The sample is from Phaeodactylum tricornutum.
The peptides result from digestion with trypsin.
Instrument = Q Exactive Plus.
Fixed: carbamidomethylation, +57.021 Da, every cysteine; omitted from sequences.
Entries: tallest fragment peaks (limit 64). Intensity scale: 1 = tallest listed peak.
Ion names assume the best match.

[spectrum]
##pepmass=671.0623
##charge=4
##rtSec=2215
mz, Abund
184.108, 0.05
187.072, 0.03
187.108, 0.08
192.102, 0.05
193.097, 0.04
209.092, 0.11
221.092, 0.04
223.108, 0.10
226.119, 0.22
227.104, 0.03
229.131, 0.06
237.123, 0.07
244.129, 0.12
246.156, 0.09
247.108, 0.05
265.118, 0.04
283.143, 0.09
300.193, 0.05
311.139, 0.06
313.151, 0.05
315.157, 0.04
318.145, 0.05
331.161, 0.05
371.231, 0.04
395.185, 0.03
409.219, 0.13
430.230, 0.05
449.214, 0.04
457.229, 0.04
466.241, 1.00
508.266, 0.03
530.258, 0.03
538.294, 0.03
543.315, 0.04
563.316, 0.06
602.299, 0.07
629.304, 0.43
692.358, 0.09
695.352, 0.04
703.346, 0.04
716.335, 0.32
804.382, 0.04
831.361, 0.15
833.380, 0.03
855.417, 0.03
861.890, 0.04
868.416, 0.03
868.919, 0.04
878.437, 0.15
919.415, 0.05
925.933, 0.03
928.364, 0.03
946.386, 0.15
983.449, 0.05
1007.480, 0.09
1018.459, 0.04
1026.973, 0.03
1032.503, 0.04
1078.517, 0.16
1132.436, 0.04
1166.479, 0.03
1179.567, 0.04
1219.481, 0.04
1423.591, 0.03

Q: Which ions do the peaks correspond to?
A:
y2	246.156
y3	409.219
y4	466.241
y5	629.304
y5++	315.157
y6	716.335
y7	831.361
y8	946.386
y11	1219.481
b2	244.129
b3	331.161
b4	430.230
b5	543.315
b16++	868.416
b17++	925.933
b18++	983.449
b19++	1026.973
y2-NH3	229.131
y4-NH3	449.214
b2-H2O	226.119
b2-NH3	227.104
b3-H2O	313.151
b19-NH3++	1018.459
internal GE	187.072
internal SV	187.108
internal YG-CO	193.097
internal YG	221.092
internal SVI	300.193
internal SVIA	371.231
internal AWH	395.185
internal IAWH	508.266
b16++ isotope	868.919

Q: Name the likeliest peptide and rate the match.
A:
1. DKSVIAWHLTHSSSGEDDSYGYAR, confident, 99%

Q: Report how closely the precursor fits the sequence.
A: A theoretical m/z of 671.0611 puts the error at +1.8 ppm.

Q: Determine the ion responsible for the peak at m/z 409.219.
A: The ion y3 gives the peak at m/z 409.219; it corresponds to the last 3 residues (YAR), charge 1+.

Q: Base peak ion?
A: The ion y4 gives the peak at m/z 466.241; it corresponds to the last 4 residues (GYAR), charge 1+.

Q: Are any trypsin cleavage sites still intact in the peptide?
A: Count: 1. Location: after K2.